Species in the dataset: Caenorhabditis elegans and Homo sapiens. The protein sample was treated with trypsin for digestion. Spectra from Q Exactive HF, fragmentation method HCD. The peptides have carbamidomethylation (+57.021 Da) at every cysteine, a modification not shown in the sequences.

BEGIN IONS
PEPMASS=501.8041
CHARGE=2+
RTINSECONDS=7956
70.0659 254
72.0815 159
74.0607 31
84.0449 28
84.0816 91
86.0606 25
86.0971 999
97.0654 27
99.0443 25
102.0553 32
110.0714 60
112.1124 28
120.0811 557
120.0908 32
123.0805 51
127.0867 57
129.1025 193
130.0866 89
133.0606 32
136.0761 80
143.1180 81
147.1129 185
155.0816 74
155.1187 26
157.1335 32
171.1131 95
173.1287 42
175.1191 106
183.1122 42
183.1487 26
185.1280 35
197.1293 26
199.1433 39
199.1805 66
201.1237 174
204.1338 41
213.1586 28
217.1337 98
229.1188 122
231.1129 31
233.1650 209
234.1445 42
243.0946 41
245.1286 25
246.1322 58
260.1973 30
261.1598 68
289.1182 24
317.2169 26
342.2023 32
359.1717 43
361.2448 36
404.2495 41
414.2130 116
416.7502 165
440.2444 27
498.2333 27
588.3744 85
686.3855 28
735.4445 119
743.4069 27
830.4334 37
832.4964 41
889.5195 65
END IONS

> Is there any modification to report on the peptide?
No modifications to list.

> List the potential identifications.
* LGPFNLTLK (confident)

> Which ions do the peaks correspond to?
m/z 70.0659: imm P
m/z 74.0607: imm T
m/z 84.0816: imm K-NH3
m/z 86.0971: imm L/I
m/z 120.0811: imm F
m/z 127.0867: int GP-CO
m/z 129.1025: y1-H2O
m/z 130.0866: y1-NH3
m/z 143.1180: a2
m/z 147.1129: y1
m/z 155.0816: int GP
m/z 171.1131: b2
m/z 217.1337: int PF-CO
m/z 245.1286: int PF
m/z 260.1973: y2
m/z 359.1717: int PFN
m/z 361.2448: y3
m/z 416.7502: y7 2+
m/z 588.3744: y5
m/z 686.3855: int PFNLTL
m/z 735.4445: y6
m/z 743.4069: b7
m/z 832.4964: y7
m/z 889.5195: y8

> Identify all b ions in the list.
b2 and b7.